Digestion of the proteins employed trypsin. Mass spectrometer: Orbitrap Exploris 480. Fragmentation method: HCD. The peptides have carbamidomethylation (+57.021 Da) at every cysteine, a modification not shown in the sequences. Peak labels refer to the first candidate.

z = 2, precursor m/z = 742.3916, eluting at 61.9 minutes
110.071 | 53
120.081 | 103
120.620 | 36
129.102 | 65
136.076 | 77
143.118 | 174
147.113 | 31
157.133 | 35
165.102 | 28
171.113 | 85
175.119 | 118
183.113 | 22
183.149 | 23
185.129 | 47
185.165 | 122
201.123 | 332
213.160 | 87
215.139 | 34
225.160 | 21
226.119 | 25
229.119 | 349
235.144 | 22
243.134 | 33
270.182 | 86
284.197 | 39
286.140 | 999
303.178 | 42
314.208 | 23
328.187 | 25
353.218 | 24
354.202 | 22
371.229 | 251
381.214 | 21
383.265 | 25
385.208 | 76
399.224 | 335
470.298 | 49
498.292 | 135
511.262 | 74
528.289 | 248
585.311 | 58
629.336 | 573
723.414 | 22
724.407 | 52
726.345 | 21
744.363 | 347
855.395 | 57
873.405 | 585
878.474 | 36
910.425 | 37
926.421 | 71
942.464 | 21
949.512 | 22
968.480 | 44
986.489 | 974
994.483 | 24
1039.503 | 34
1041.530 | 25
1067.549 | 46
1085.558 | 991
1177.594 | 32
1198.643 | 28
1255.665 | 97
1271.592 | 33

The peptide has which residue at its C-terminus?
Arginine (R)

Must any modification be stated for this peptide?
No, none to report.

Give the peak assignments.
286.140 is b3 | 1085.558 is y10 | 986.489 is y9 | 873.405 is y8 | 629.336 is y6 | 229.119 is b2 | 744.363 is y7 | 399.224 is b4 | 201.123 is a2 | 371.229 is a4 | 528.289 is y5 | 143.118 is int LG-CO | 498.292 is b5 | 185.165 is int IV-CO | 175.119 is y1 | 1255.665 is y12 | 213.160 is int IV | 270.182 is int GIV | 171.113 is int LG | 511.262 is y5-NH3 | 855.395 is y8-H2O | 470.298 is a5 | 1067.549 is y10-H2O | 968.480 is y9-H2O | 303.178 is y3 | 284.197 is int LGI | 215.139 is int LE-CO | 243.134 is int LE | 1198.643 is y11 | 226.119 is int PQ | 383.265 is int LGIV | 381.214 is b4-H2O

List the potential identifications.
{"DLGIVLEDTPQGAR": "high, 99%"}

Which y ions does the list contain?
y1, y3, y5, y6, y7, y8, y9, y10, y11 and y12.